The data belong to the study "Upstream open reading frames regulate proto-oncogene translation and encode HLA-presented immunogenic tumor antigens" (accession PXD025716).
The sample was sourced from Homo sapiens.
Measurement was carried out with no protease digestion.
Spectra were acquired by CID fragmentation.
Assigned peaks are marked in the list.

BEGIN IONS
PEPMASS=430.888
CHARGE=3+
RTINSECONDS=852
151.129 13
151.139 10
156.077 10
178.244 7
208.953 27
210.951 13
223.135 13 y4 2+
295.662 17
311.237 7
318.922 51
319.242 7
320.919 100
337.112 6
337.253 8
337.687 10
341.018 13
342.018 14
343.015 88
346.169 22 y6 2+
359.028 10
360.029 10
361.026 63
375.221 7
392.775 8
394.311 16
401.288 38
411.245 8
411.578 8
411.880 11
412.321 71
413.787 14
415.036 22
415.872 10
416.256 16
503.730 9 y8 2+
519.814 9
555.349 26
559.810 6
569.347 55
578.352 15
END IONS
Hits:
  KRWEMDRGRG, probability 0.90
Mods: none; Molecular formula: C53H87N21O15S; Bond coverage: 3 of 9; Residues whose order the peaks leave open: K1-R2, W3-E4, M5-D6, R7-G10